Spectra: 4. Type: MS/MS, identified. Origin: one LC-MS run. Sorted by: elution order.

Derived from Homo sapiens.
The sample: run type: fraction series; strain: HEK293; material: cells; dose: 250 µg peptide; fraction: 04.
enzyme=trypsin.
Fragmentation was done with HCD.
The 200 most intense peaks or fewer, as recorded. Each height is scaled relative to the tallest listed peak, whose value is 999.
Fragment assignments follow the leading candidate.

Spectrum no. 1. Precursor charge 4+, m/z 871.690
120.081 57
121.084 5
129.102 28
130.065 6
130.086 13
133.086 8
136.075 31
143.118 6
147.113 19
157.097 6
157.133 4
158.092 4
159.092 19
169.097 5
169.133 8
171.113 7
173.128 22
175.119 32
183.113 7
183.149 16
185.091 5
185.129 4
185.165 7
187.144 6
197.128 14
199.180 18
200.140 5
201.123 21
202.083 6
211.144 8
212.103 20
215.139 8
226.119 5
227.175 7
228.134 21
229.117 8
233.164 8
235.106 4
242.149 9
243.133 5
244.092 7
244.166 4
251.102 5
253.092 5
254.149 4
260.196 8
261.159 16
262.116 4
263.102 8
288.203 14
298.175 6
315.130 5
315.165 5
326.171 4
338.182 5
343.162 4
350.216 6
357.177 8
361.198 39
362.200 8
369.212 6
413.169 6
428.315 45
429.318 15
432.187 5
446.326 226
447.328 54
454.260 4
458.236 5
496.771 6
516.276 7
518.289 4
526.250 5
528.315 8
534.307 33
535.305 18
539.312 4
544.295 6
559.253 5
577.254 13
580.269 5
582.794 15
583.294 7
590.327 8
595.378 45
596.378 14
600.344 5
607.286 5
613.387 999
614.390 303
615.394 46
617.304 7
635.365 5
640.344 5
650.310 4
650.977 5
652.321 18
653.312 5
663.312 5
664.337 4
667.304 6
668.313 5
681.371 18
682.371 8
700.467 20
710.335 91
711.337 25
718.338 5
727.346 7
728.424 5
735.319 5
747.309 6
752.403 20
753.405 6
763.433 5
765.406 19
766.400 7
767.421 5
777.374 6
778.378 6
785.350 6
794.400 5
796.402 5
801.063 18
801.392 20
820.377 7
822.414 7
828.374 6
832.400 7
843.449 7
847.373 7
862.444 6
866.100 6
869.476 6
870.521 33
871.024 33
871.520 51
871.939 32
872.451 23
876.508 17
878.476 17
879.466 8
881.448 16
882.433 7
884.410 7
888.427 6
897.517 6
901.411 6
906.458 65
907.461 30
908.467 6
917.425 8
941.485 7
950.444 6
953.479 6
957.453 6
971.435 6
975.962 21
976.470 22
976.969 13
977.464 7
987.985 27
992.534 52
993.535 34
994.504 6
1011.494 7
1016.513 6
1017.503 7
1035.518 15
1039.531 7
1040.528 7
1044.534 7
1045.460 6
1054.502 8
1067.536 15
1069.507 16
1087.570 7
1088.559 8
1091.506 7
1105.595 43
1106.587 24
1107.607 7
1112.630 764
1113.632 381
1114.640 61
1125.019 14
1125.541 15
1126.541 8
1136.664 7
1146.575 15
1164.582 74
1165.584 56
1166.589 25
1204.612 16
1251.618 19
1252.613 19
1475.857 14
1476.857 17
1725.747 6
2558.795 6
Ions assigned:
| m/z | ion |
|---|---|
| 136.075 | imm(Y) |
| 158.092 | y1-NH3+ |
| 159.092 | imm(W) |
| 175.119 | y1+ |
| 361.198 | y2+ |
| 362.200 | y2+ isotope |
| 496.771 | b10++ |
| 650.977 | y16+++ |
| 652.321 | b6+ |
| 710.335 | y5+ |
| 711.337 | y5+ isotope |
| 765.406 | b7+ |
| 906.458 | y7+ |
| 907.461 | y7+ isotope |
| 908.467 | y7+ 2nd isotope |
| 975.962 | y16++ |
| 976.470 | y16++ isotope |
| 976.969 | y16++ 2nd isotope |
| 977.464 | y16++ 3rd isotope |
| 992.534 | b10+ |
| 993.535 | b10+ isotope |
| 1011.494 | y17++ |
| 1016.513 | y8-H2O+ |
| 1204.612 | y10+ |
Sequence: LMHQAALLGGLIQDAPNYGWEVAQPVPHDWR picked at isotope +1
Match confidence: 0.90
Alternative assignments: none in contention
PTMs: none
Source protein: Thioredoxin reductase 2, mitochondrial (TXNRD2, Q9NNW7)
Species: Homo sapiens

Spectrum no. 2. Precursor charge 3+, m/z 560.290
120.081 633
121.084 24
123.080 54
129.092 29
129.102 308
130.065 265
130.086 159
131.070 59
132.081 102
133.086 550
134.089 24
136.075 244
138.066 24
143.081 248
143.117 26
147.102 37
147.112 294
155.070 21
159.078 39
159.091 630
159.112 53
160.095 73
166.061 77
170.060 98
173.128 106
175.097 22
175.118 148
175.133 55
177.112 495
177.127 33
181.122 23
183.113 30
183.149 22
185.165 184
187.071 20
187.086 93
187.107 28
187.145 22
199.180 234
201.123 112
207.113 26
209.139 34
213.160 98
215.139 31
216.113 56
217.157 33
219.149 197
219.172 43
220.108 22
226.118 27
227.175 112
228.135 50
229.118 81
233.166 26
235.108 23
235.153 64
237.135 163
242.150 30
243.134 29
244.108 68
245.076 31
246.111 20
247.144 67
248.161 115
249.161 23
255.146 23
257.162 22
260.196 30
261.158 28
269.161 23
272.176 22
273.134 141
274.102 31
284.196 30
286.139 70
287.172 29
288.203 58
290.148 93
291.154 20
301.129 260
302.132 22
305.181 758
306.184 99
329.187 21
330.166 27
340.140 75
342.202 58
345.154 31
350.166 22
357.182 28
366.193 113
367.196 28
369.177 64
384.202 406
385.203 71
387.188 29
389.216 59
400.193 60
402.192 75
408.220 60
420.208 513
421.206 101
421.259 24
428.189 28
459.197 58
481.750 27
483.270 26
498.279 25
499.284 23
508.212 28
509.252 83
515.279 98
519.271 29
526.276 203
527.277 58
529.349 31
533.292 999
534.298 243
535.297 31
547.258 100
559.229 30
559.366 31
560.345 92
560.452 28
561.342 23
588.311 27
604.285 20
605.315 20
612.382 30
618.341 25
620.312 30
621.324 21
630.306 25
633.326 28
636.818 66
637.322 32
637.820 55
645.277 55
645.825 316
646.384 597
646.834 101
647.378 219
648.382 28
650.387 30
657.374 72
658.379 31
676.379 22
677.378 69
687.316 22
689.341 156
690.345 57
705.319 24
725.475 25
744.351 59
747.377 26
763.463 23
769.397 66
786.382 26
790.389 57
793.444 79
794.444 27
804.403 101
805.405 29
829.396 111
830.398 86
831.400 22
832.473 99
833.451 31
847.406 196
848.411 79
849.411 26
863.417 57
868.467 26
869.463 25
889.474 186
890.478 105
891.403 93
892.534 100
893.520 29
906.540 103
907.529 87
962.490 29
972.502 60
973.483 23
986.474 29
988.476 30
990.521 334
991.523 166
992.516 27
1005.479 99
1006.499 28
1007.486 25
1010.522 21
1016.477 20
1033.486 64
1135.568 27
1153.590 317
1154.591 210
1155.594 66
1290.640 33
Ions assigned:
| m/z | ion |
|---|---|
| 120.081 | imm(F) |
| 121.084 | imm(F) isotope |
| 129.102 | y1-H2O+ |
| 130.086 | y1-NH3+ |
| 136.075 | imm(Y) |
| 143.081 | b1+ |
| 147.112 | y1+ |
| 159.078 | internal-TG |
| 159.091 | imm(W) |
| 160.095 | imm(W) isotope |
| 199.180 | internal-LL-CO |
| 201.123 | internal-LD-CO |
| 209.139 | internal-VH-CO |
| 216.113 | internal-GW-CO |
| 219.149 | internal-FV-CO |
| 227.175 | internal-LL |
| 229.118 | internal-LD |
| 237.135 | internal-VH |
| 244.108 | internal-GW |
| 247.144 | internal-FV |
| 248.161 | y2+ |
| 249.161 | y2+ isotope |
| 273.134 | internal-HY-CO |
| 274.102 | internal-DGT |
| 286.139 | internal-LDG |
| 287.172 | y3-H2O+ |
| 290.148 | b2+ |
| 291.154 | b2+ isotope |
| 301.129 | internal-HY |
| 302.132 | internal-HY isotope |
| 305.181 | y3+ |
| 306.184 | y3+ isotope |
| 342.202 | internal-LLD |
| 345.154 | internal-TGW |
| 384.202 | internal-FVH |
| 385.203 | internal-FVH isotope |
| 387.188 | internal-LDGT |
| 389.216 | b3+ |
| 402.192 | y4-H2O+ |
| 408.220 | y7-NH3++ |
| 420.208 | y4+ |
| 459.197 | internal-HYTG |
| 498.279 | a4+ |
| 515.279 | y5-H2O+ |
| 526.276 | b4+ |
| 527.277 | b4+ isotope |
| 533.292 | y5+ |
| 534.298 | y5+ isotope |
| 535.297 | y5+ 2nd isotope |
| 621.324 | b10-H2O++ |
| 636.818 | y11-H2O++ |
| 637.322 | y11-H2O++ isotope |
| 645.825 | y11++ |
| 646.384 | y6+ |
| 689.341 | b5+ |
| 690.345 | b5+ isotope |
| 790.389 | b6+ |
| 829.396 | b7-H2O+ |
| 830.398 | b7-H2O+ isotope |
| 831.400 | b7-H2O+ 2nd isotope |
| 847.406 | b7+ |
| 848.411 | b7+ isotope |
| 849.411 | b7+ 2nd isotope |
| 889.474 | y8+ |
| 890.478 | y8+ isotope |
| 972.502 | y9-H2O+ |
| 973.483 | y9-NH3+ |
| 990.521 | y9+ |
| 991.523 | y9+ isotope |
| 1033.486 | b8+ |
| 1135.568 | y10-H2O+ |
| 1153.590 | y10+ |
| 1154.591 | y10+ isotope |
| 1155.594 | y10+ 2nd isotope |
| 1290.640 | y11+ |
Sequence: [Carbamyl]-VFVHYTGWLLDGTK
Match confidence: 0.99
Alternative assignments: none in contention
PTMs: carbamylation on the N-terminus
Source protein: Peptidyl-prolyl cis-trans isomerase FKBP4 (FKBP4, Q02790)
Species: Homo sapiens

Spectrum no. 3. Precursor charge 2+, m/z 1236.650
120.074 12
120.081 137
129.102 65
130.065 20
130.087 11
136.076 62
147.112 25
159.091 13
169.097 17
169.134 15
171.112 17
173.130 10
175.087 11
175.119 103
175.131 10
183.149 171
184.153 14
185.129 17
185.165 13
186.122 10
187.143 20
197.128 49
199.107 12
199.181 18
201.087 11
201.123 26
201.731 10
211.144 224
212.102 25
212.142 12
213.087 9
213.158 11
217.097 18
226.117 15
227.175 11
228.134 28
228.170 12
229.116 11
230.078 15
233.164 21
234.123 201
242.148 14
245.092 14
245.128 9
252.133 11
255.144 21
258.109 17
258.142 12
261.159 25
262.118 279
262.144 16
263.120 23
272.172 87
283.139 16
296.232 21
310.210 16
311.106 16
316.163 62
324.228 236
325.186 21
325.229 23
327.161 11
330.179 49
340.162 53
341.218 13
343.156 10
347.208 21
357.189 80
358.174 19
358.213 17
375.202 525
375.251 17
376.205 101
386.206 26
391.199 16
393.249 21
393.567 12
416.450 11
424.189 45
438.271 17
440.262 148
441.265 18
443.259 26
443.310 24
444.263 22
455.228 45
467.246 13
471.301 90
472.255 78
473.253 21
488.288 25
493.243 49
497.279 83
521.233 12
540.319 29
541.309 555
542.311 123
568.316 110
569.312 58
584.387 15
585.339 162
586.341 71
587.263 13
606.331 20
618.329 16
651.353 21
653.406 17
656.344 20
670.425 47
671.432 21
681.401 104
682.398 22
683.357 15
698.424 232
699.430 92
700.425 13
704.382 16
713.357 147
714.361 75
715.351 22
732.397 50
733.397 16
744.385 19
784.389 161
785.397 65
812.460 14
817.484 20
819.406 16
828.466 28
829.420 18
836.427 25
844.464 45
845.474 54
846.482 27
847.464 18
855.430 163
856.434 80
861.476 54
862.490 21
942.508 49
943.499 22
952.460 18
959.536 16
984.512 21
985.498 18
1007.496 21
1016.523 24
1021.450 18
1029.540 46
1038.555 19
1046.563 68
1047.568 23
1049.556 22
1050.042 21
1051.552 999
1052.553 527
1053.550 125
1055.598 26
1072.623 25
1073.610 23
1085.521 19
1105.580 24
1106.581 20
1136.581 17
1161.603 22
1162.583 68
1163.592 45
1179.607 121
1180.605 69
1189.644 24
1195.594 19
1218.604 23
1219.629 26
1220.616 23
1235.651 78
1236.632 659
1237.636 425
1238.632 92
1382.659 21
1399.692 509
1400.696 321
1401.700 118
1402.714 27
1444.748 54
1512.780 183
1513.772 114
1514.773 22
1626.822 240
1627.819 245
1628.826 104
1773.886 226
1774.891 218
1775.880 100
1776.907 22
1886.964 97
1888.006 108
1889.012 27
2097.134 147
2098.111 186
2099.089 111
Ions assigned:
| m/z | ion |
|---|---|
| 120.081 | imm(F) |
| 136.076 | imm(Y) |
| 169.097 | internal-PA |
| 169.134 | internal-PV-CO |
| 171.112 | internal-VA |
| 175.119 | y1+ |
| 183.149 | internal-LP-CO |
| 184.153 | internal-LP-CO isotope |
| 197.128 | internal-PV |
| 199.107 | internal-TP |
| 199.181 | internal-IL-CO |
| 211.144 | internal-LP |
| 226.117 | internal-QP |
| 227.175 | internal-IL |
| 228.134 | internal-NL |
| 233.164 | internal-FL-CO |
| 234.123 | a2+ |
| 242.148 | internal-VAA |
| 245.092 | b2-NH3+ |
| 255.144 | y2-NH3+ |
| 261.159 | internal-FL |
| 262.118 | b2+ |
| 263.120 | b2+ isotope |
| 272.172 | y2+ |
| 283.139 | internal-GQP |
| 324.228 | internal-LPI |
| 325.186 | internal-QPV |
| 325.229 | internal-LPI isotope |
| 347.208 | a3+ |
| 357.189 | b3-H2O+ |
| 358.174 | b3-NH3+ |
| 358.213 | internal-FLP |
| 375.202 | b3+ |
| 376.205 | b3+ isotope |
| 391.199 | internal-NLY |
| 440.262 | y4+ |
| 441.265 | y4+ isotope |
| 444.263 | a4+ |
| 455.228 | b4-NH3+ |
| 472.255 | b4+ |
| 488.288 | internal-ILFN |
| 541.309 | y5+ |
| 542.311 | y5+ isotope |
| 568.316 | b5-NH3+ |
| 585.339 | b5+ |
| 586.341 | b5+ isotope |
| 670.425 | a6+ |
| 671.432 | a6+ isotope |
| 681.401 | b6-NH3+ |
| 698.424 | b6+ |
| 699.430 | b6+ isotope |
| 713.357 | y7+ |
| 714.361 | y7+ isotope |
| 784.389 | y8+ |
| 785.397 | y8+ isotope |
| 828.466 | b7-NH3+ |
| 855.430 | y9+ |
| 856.434 | y9+ isotope |
| 942.508 | b8-NH3+ |
| 959.536 | b8+ |
| 1051.552 | y11+ |
| 1052.553 | y11+ isotope |
| 1053.550 | y11+ 2nd isotope |
| 1055.598 | b9-NH3+ |
| 1072.623 | b9+ |
| 1161.603 | y12-H2O+ |
| 1162.583 | y12-NH3+ |
| 1163.592 | y12-NH3+ isotope |
| 1179.607 | y12+ |
| 1180.605 | y12+ isotope |
| 1382.659 | y14-NH3+ |
| 1399.692 | y14+ |
| 1400.696 | y14+ isotope |
| 1401.700 | y14+ 2nd isotope |
| 1402.714 | y14+ 3rd isotope |
| 1512.780 | y15+ |
| 1513.772 | y15+ isotope |
| 1514.773 | y15+ 2nd isotope |
| 1626.822 | y16+ |
| 1627.819 | y16+ isotope |
| 1628.826 | y16+ 2nd isotope |
| 1773.886 | y17+ |
| 1774.891 | y17+ isotope |
| 1775.880 | y17+ 2nd isotope |
| 1886.964 | y18+ |
Sequence: NFLPILFNLYGQPVAAGDTPAPR picked at isotope +1
Match confidence: 0.90
Alternative assignments: none in contention
PTMs: none
Source protein: RRP12-like protein (RRP12, Q5JTH9)
Species: Homo sapiens

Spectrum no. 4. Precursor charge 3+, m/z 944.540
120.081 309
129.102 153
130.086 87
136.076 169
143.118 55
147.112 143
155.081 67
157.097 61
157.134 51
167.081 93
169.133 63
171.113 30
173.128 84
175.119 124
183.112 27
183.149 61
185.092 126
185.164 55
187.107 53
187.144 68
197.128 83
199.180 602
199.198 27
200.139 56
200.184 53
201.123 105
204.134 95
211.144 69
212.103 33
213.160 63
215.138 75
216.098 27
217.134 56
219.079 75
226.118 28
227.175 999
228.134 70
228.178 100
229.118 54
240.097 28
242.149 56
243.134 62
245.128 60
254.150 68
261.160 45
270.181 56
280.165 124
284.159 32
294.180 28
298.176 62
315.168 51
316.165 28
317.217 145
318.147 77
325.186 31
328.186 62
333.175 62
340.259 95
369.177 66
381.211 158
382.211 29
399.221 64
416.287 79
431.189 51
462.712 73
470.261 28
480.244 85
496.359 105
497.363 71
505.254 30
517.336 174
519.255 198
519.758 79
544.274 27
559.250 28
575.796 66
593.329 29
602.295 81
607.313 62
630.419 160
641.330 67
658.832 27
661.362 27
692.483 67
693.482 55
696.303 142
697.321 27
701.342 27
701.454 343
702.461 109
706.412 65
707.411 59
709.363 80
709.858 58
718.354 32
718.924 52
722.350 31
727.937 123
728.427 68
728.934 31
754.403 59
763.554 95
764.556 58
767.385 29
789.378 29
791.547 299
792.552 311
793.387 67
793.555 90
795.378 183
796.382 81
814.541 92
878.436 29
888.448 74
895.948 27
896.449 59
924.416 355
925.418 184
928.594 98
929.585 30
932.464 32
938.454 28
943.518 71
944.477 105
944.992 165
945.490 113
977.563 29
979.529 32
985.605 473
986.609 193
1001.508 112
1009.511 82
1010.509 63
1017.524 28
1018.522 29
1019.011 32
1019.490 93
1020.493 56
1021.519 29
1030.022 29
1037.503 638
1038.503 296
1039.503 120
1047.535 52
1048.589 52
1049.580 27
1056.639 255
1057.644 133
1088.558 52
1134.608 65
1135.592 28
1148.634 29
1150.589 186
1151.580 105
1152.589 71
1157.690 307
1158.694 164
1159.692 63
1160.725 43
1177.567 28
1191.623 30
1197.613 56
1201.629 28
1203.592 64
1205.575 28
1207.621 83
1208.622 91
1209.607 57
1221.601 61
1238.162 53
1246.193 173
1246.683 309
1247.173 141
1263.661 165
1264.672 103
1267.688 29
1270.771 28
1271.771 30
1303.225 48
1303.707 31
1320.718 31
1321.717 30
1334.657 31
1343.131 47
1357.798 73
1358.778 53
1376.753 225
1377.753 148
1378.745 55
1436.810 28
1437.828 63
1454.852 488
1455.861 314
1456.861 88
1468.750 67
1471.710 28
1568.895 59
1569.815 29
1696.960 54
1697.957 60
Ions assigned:
| m/z | ion |
|---|---|
| 120.081 | imm(F) |
| 129.102 | y1-H2O+ |
| 130.086 | y1-NH3+ |
| 143.118 | internal-GL-CO |
| 147.112 | y1+ |
| 157.097 | internal-VG |
| 167.081 | internal-PS-H2O |
| 171.113 | internal-GL |
| 173.128 | internal-SL-CO |
| 183.112 | internal-SL-H2O |
| 183.149 | internal-LP-CO |
| 185.092 | internal-PS |
| 187.144 | internal-LT-CO |
| 197.128 | internal-LT-H2O |
| 199.180 | a2+ |
| 200.139 | internal-NI-CO |
| 200.184 | a2+ isotope |
| 201.123 | internal-SL |
| 211.144 | internal-LP |
| 215.138 | internal-LT |
| 217.134 | internal-PF-CO |
| 227.175 | b2+ |
| 228.134 | internal-NI |
| 228.178 | b2+ isotope |
| 229.118 | internal-VE |
| 243.134 | internal-EI |
| 245.128 | internal-PF |
| 270.181 | internal-VGL |
| 280.165 | internal-IPS-H2O |
| 298.176 | internal-IPS |
| 316.165 | internal-PFA |
| 317.217 | y3+ |
| 340.259 | b3+ |
| 399.221 | internal-PSLT |
| 416.287 | y4+ |
| 431.189 | internal-PFAD |
| 470.261 | internal-PSLTA |
| 517.336 | y5+ |
| 559.250 | internal-PFADQ |
| 630.419 | y6+ |
| 701.454 | y7+ |
| 702.461 | y7+ isotope |
| 718.924 | y15-H2O++ |
| 727.937 | y15++ |
| 814.541 | y8+ |
| 928.594 | y9+ |
| 985.605 | y10+ |
| 986.609 | y10+ isotope |
| 1018.522 | b9-NH3+ |
| 1056.639 | y11+ |
| 1057.644 | y11+ isotope |
| 1148.634 | b22-H2O++ |
| 1157.690 | y12+ |
| 1158.694 | y12+ isotope |
| 1159.692 | y12+ 2nd isotope |
| 1246.193 | y24++ |
| 1263.661 | b11+ |
| 1264.672 | b11+ isotope |
| 1270.771 | y13+ |
| 1271.771 | y13+ isotope |
| 1357.798 | y14+ |
| 1376.753 | b12+ |
| 1377.753 | b12+ isotope |
| 1378.745 | b12+ 2nd isotope |
| 1437.828 | y15-NH3+ |
| 1454.852 | y15+ |
| 1455.861 | y15+ isotope |
| 1456.861 | y15+ 2nd isotope |
| 1696.960 | y17+ |
| 1697.957 | y17+ isotope |
Sequence: LLLPFADQHVEIPSLTAGNIALTVGLK picked at isotope +1
Match confidence: 0.90
Alternative assignments: none in contention
PTMs: none
Source protein: Ribosome-releasing factor 2, mitochondrial (GFM2, Q969S9)
Species: Homo sapiens